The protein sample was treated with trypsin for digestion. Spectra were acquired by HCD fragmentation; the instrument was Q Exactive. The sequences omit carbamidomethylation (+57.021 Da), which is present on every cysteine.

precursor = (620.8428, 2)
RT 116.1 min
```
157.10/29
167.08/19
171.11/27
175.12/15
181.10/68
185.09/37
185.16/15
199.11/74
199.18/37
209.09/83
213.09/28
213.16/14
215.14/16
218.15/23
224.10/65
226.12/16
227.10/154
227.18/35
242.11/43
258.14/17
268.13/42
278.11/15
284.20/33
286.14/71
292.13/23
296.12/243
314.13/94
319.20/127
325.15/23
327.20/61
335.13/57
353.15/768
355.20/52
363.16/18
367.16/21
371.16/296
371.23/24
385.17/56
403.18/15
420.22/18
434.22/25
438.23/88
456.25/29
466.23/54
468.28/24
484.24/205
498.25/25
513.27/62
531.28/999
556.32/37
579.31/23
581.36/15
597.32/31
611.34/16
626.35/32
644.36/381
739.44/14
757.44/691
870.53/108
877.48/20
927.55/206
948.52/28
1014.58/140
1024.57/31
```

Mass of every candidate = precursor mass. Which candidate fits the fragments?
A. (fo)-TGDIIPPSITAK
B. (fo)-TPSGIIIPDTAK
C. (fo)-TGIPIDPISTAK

Candidate B.

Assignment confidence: fairly confident
Matched peaks: 157.10 -> internal PS-CO, 167.08 -> internal PS-H2O, 171.11 -> internal GI, 185.09 -> internal PS, 199.11 -> a2+, 199.18 -> internal II-CO, 209.09 -> b2-H2O+, 213.09 -> internal PD, 218.15 -> y2+, 224.10 -> internal PSG-H2O, 227.10 -> b2+, 227.18 -> internal II, 242.11 -> internal PSG, 258.14 -> internal SGI, 284.20 -> internal GII, 286.14 -> a3+, 296.12 -> b3-H2O+, 314.13 -> b3+, 319.20 -> y3+, 353.15 -> b4-H2O+, 355.20 -> internal PSGI, 371.16 -> b4+, 371.23 -> internal SGII, 385.17 -> internal PDTA, 434.22 -> y4+, 456.25 -> a5+, 466.23 -> b5-H2O+, 468.28 -> internal PSGII, 484.24 -> b5+, 513.27 -> y5-H2O+, 531.28 -> y5+, 556.32 -> y11++, 579.31 -> b6-H2O+, 581.36 -> internal PSGIII, 597.32 -> b6+, 626.35 -> y6-H2O+, 644.36 -> y6+, 739.44 -> y7-H2O+, 757.44 -> y7+, 870.53 -> y8+, 927.55 -> y9+, 1014.58 -> y10+